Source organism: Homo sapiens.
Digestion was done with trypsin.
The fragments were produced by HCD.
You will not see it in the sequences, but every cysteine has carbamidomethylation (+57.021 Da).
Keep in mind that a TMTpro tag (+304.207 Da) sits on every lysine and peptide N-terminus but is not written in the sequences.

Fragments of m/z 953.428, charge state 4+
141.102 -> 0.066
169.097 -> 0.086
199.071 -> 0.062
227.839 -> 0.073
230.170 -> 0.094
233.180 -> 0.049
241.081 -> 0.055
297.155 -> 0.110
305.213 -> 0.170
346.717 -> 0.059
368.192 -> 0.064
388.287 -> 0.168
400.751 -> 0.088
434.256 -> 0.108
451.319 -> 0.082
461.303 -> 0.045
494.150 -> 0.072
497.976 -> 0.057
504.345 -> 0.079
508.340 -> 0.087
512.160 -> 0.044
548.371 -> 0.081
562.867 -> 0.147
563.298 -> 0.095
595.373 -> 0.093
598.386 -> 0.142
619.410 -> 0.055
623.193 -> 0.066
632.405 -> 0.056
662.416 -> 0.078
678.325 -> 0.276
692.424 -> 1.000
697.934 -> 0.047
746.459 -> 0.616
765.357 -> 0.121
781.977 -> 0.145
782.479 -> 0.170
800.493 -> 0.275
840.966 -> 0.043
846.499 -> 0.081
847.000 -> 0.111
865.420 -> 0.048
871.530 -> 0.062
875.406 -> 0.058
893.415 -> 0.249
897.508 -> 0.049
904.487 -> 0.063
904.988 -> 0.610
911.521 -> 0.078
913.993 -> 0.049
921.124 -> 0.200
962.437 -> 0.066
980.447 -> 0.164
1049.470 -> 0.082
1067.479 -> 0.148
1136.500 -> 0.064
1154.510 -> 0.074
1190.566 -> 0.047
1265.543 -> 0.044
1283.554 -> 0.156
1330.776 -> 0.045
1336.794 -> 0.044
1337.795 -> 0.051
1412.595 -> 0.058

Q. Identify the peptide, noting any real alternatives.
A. EEDSQSSSEES[Phospho]DS[Phospho]EEEAPAQAKPSGK
Probability: 0.98

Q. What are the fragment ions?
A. y1 (451.319), y2 (508.340), y3 (595.373), y4 (692.424), y4²⁺ (346.717), y5²⁺ (562.867), y6²⁺ (598.386), y7²⁺ (662.416), y8²⁺ (697.934), y9²⁺ (746.459), y9³⁺ (497.976), y10²⁺ (781.977), y11²⁺ (846.499), b1 (434.256), b2 (563.298), b3 (678.325), b4 (765.357), b5 (893.415), b6 (980.447), b7 (1067.479), b8 (1154.510), b9 (1283.554), b10 (1412.595), b5-H2O (875.406), b6-H2O (962.437), b7-H2O (1049.470), b8-H2O (1136.500), b9-H2O (1265.543), a5 (865.420), internal-AP-CO (141.102), internal-AP (169.097), internal-PAQ (297.155), internal-APAQ (368.192), internal-AK (504.345), internal-QAK (632.405), internal-PAQAK (800.493), tag ion (305.213), y10²⁺+i (782.479), y11²⁺+i (847.000)

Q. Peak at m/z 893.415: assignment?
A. Peak m/z 893.415 -> b5: the first 5 residues (EEDSQ), charge 1+.

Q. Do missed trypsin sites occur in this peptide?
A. None were missed.

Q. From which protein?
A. Treacle protein (TCOF1, Q13428), residues 407 to 432.